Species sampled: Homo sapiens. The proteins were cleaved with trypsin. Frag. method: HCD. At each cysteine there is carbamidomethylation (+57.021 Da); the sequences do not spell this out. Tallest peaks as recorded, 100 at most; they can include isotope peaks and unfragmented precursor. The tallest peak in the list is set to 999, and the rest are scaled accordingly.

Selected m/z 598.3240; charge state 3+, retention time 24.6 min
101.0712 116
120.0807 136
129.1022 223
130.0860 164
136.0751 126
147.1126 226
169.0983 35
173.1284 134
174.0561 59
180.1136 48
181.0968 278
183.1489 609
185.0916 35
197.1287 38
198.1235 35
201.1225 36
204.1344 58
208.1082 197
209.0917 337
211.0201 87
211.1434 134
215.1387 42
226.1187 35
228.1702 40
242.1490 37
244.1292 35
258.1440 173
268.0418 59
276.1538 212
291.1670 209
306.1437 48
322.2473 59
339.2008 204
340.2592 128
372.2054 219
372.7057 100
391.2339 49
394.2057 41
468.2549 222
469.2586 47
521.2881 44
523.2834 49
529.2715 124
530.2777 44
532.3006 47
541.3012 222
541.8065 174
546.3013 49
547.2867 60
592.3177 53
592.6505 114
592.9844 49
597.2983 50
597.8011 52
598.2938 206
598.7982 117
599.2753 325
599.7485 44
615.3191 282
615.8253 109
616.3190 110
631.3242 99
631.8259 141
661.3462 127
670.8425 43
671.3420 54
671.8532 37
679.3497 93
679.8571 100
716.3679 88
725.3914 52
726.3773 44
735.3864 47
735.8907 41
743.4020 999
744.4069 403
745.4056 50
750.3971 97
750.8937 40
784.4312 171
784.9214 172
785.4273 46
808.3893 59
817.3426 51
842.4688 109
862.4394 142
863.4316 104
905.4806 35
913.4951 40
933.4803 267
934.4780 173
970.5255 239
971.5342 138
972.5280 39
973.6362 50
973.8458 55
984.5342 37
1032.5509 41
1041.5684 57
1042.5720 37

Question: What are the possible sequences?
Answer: QPPIQSTAGAVPVRN(+0.98)EK
Assignment confidence: 0.99

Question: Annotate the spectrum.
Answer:
743.4020: y6+
183.1489: internal PI-CO
744.4069: y6+ M+1
209.0917: b2-NH3+
615.3191: y12++
933.4803: b10-H2O+
970.5255: y9+
147.1126: y1+
129.1022: y1-H2O+
468.2549: internal PVRN(+0.98)
372.2054: y6++
276.1538: y2+
339.2008: internal PIQ
208.1082: b2-H2O+
258.1440: y2-H2O+
934.4780: b10-H2O+ M+1
784.4312: y15++
130.0860: y1-NH3+
862.4394: b9-H2O+
971.5342: y9+ M+1
211.1434: internal PI
529.2715: y4-H2O+
101.0712: a1+
592.6505: p-NH3+++
615.8253: y12++ M+1
842.4688: y7+
863.4316: b9-NH3+
679.8571: y13++ M+1
372.7057: y6++ M+1
750.3971: b15-H2O++
679.3497: y13++
547.2867: y4+
1041.5684: y10+
671.3420: y13-NH3++ M+1
592.3177: p-H2O+++
725.3914: y6-H2O+
597.2983: internal PVRN(+0.98)E
745.4056: y6+ M+2
523.2834: y15+++
592.9844: p-NH3+++ M+1
546.3013: b5-H2O+
306.1437: b3-NH3+
469.2586: internal PVRN(+0.98) M+1
726.3773: y6-NH3+
521.2881: y10++
530.2777: y4-H2O+ M+1
670.8425: y13-NH3++
1032.5509: b11-H2O+
750.8937: b15-H2O++ M+1
913.4951: y8+
197.1287: internal VP
242.1490: internal IQ
1042.5720: y10+ M+1
226.1187: b2+
198.1235: a2+